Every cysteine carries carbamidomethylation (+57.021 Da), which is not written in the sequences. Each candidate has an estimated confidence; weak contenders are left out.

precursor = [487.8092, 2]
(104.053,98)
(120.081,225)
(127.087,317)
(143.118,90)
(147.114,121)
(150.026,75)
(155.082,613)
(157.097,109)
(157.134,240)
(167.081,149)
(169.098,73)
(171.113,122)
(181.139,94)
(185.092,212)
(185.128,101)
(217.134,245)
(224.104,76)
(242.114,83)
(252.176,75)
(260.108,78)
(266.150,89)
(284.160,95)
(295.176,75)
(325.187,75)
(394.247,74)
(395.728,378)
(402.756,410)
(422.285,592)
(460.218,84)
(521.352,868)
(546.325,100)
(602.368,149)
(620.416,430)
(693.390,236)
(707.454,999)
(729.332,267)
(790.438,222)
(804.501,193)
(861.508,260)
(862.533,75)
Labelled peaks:
181.14,y1 +R[Label:13C(6)]
252.18,y2 +A
422.29,y4 +GL
521.35,y5 +V
620.42,y6 +V
707.45,y7 +S
804.50,y8 +P
402.76,y8^2+
861.51,y9 +G
171.11,b2 +LG
394.25,y8-17^2+
143.12,a2
127.09,internal-GP-28
155.08,internal-GP
157.10,internal-VG
157.13,internal-LA-28
167.08,internal-PS-18
185.09,internal-PS
185.13,internal-LA
224.10,internal-GPS-18
242.11,internal-GPS
266.15,internal-PSV-18
284.16,internal-PSV
Interpretation: LGPSVVGLAR[Label:13C(6)], 99%
Mods: a heavy SILAC label on R10
Chemical formula: C37[13C]6H77N13O12
Error: +2.3 ppm
Intensity explained: 71%
Protein match: Protein RRP5 homolog (PDCD11, Q14690)
Protein positions: 1343-1352
Order not shown by the fragments: G7-L8

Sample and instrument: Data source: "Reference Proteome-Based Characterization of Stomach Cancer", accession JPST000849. The sample analysed here came from Homo sapiens. Recorded for this sample: strain: MKN-45; material: cells; health: stomach cancer; fraction: fraction 7. The protease here was trypsin. Mass spectrometer: Q Exactive. Fragmentation method: HCD.